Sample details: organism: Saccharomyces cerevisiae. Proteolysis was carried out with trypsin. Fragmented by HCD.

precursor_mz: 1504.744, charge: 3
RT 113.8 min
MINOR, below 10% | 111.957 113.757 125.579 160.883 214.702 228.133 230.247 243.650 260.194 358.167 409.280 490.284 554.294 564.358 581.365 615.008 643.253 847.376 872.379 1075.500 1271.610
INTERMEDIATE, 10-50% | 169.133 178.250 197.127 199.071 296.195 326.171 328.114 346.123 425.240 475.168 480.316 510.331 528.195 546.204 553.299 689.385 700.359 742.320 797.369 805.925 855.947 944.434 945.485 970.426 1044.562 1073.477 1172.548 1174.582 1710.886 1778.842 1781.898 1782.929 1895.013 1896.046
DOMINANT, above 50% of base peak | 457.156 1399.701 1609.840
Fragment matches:
int PV-CO 169.133
int PV 197.127
int VQ 228.133
y2 260.194
int PVV 296.195
int PVE 326.171
b3-H2O 328.114
b3 346.123
int PVVL 409.280
int PVEV 425.240
b4-H2O 457.156
b4 475.168
int PVVLA 480.316
y4 490.284
b5-H2O 528.195
b5 546.204
int PVEVQ 553.299
int PVVLAT 581.365
b6 643.253
y6 689.385
y12++ 700.359
b7 742.320
y15++ 855.947
y8 945.485
b9 970.426
y9 1044.562
y12 1399.701
y14 1609.840
y15 1710.886
y16 1781.898
y17 1895.013
Sequence: (+42.01)-SDTEAPVEVQEDFEVVEEFTPVVLATPIPEEVQQAQTEIK [0.90]
Elemental formula: C200H311N45O73; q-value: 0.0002